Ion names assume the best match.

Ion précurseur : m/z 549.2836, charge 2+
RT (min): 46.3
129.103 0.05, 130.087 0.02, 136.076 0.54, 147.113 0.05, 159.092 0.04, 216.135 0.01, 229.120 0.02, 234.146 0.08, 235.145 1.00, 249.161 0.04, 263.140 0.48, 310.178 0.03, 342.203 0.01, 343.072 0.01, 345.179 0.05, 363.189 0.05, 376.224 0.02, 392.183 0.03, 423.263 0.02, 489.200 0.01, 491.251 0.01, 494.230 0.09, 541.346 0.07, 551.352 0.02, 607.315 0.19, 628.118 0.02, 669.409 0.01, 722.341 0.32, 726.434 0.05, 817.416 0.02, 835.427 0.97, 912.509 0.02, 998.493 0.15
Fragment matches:
147.113	y1 +K
234.146	y2 +S
363.189	y3 +E
494.230	y4 +M
607.315	y5 +L
722.341	y6 +D
835.427	y7 +L
998.493	y8 +Y
263.140	b2 +VY
376.224	b3 +L
491.251	b4 +D
129.103	y1-H2O
130.087	y1-NH3
216.135	y2-H2O
345.179	y3-H2O
817.416	y7-H2O
235.145	a2
229.120	LD internal
342.203	LDL internal
392.183	YLD internal
489.200	DLME internal
136.076	imm Y
Candidates, best first:
  VYLDLMESK, probability 0.99
Elemental formula: C49H80N10O16S; Calculated mass: 1096.5474 Da; Error: +4.7 ppm; Share of listed intensity explained: 93%; Organism: Homo sapiens

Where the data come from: Derived from Homo sapiens. Fragmented by HCD.